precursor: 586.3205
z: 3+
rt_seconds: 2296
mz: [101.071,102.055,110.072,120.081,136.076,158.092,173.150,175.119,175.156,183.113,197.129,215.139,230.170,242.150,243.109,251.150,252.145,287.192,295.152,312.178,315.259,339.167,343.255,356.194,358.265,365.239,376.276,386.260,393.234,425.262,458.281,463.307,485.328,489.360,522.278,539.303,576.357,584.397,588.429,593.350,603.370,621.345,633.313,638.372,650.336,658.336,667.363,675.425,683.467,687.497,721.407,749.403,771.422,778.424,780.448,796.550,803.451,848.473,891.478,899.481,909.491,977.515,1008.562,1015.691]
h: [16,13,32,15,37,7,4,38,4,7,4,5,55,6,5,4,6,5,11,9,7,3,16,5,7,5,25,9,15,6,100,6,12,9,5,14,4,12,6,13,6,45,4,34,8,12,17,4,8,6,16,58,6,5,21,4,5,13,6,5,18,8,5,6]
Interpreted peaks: 175.119 y1 +R, 312.178 y2 +H, 425.262 y3 +L, 539.303 y4 +N, 667.363 y5 +Q, 780.448 y6 +L, 909.491 y7 +E, 1008.562 y8 +V, 343.255 b1 +[+229.1629]-L, 458.281 b2 +D, 621.345 b3 +Y, 749.403 b4 +Q, 848.473 b5 +V, 977.515 b6 +E, 158.092 y1-NH3, 295.152 y2-NH3, 522.278 y4-NH3, 891.478 y7-H2O, 315.259 a1, 593.350 a3, 721.407 a4, 242.150 int LQ, 243.109 int QN, 251.150 int LH, 356.194 int LQN, 101.071 Imm-Q, 102.055 Imm-E, 110.072 Imm-H, 136.076 Imm-Y, 230.170 cleaved tag
Suggested sequence: [+229.1629]-LDYQVELQNLHR (0.99)
Modified residues: a TMT 6/10/11-plex tag on the N-terminus; Intensity explained: 69%; Protein match: ATP synthase subunit b (atp5pb, Q5XJJ3); Species: Danio rerio; Residues whose order the peaks leave open: none

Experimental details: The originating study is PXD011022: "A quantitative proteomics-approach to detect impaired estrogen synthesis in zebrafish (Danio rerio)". The sample derives from Danio rerio. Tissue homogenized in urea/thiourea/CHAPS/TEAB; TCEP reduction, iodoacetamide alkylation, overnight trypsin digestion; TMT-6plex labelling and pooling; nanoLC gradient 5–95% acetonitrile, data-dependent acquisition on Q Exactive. Sample conditions: material: testis; time: 21 days exposure. Proteins were proteolysed with trypsin. Instrument of acquisition: Q Exactive.